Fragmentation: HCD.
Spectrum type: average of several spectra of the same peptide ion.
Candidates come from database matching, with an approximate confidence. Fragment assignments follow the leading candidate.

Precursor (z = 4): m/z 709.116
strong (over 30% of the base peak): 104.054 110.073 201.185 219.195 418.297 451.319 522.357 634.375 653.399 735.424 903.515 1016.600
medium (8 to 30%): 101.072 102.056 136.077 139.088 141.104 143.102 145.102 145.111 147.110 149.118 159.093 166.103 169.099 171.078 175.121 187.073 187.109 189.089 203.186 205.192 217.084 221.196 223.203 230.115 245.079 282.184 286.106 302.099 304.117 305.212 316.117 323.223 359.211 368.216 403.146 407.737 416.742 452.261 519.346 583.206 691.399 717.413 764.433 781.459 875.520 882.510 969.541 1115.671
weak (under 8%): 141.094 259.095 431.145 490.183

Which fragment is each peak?
Q immonium 101.072; E immonium 102.056; M immonium 104.054; internal PA-CO 141.104; internal PA 169.099; internal ST-H2O 171.078; internal DA 187.073; internal VS 187.109; internal ST 189.089; internal TD 217.084; internal TQ 230.115; internal DE 245.079; internal PAI 282.184; internal STD-H2O 286.106; internal DAD 302.099; internal STD 304.117; tag ion 305.212; internal ADE 316.117; internal TDAD 403.146; b1 418.297; internal DADE 431.145; y1 451.319; b2 519.346; y2 522.357; b3 634.375; y3 653.399; b4-H2O 717.413; b4 735.424; y4-NH3 764.433; y4 781.459; a6 875.520; y5 882.510; b6 903.515; y6 969.541; b7 1016.600; b8 1115.671

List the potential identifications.
#1 (itraq8)-LTDTPAIVSTDADEMSTQMAK(itraq8) [near certain, 99%]